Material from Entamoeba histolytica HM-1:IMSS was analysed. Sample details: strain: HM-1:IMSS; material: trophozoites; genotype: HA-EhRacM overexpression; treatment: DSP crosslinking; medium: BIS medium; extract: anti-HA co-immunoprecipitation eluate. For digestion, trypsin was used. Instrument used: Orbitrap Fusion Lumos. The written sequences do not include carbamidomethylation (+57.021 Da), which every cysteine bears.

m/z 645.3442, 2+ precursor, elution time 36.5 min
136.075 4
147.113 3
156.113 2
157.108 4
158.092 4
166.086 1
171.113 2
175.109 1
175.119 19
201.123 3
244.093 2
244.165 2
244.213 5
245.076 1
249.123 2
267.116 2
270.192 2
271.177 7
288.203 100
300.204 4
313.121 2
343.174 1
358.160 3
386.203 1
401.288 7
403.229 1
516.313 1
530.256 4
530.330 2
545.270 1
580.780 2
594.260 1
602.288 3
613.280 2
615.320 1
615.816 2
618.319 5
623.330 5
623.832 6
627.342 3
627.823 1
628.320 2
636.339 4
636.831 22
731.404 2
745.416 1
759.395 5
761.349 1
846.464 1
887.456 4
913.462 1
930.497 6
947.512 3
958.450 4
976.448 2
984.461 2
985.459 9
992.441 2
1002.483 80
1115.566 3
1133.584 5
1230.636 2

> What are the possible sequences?
#1 RGETTTIQDLR, 99%

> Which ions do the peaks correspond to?
288.203 is y_2; 1002.483 is b_9; 636.831 is prec-NH3(2+); 175.119 is y_1; 985.459 is b_9-NH3; 271.177 is y_2-NH3; 930.497 is y_8-NH3; 1133.584 is y_10; 759.395 is b_7; 158.092 is y_1-NH3; 636.339 is prec-H2O(2+); 157.108 is y_1-H2O; 887.456 is b_8; 1115.566 is b_10; 947.512 is y_8; 627.342 is y_5-NH3; 731.404 is a_7; 984.461 is b_9-H2O; 244.093 is QD internal; 270.192 is y_2-H2O; 745.416 is y_6; 386.203 is y_3-NH3; 846.464 is y_7; 545.270 is b_5; 343.174 is b_3; 403.229 is y_3

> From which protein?
Calcium-regulated actin-bundling protein C-terminal domain-containing protein (EHI_103860, C4LVM8), residues 68 to 78.